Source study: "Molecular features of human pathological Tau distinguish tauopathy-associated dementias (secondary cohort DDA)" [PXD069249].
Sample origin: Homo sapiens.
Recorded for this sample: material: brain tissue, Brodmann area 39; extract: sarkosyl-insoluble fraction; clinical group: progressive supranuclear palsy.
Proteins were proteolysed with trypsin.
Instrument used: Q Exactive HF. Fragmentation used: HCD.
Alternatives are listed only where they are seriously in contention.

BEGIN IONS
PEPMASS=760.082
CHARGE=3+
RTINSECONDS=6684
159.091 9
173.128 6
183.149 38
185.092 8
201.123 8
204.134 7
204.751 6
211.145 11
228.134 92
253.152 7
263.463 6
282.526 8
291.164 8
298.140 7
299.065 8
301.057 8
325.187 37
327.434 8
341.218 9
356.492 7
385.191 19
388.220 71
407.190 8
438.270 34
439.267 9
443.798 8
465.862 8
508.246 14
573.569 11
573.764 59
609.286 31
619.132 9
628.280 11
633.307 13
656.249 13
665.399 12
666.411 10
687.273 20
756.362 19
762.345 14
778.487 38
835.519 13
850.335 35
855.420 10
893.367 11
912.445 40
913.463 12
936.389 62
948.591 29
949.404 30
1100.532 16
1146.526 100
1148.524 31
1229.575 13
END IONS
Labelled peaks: 204.134 (y2), 291.164 (y3), 388.220 (y4), 633.307 (y6), 762.345 (y7), 936.389 (y8), 1146.526 (y10), 573.764 (y10++), 609.286 (y11++), 228.134 (b2), 341.218 (b3), 438.270 (b4), 665.399 (b6), 778.487 (b7), 948.591 (b9), 183.149 (int. LP-CO), 185.092 (int. PS), 211.145 (int. LP), 325.187 (int. NLP), 385.191 (int. PLC[Propionamide]), 628.280 (int. PLC[Propionamide]EN)
Sequence: LNLPINIIGLAPLC[Propionamide]ENMPSGK (very strong, 99%)
Mods: propionamide on C14 | Formula: C101H172N26O29S2 | Explained intensity: 62% | Bond coverage: 14 of 20 | Source protein: Cytosol aminopeptidase (LAP3, P28838) | Neutral mass: 2277.224 Da | Order not fixed by the main ion series: L1-N2, I5-N6, I8-G9, P12-L13, N16-M17, G20-K21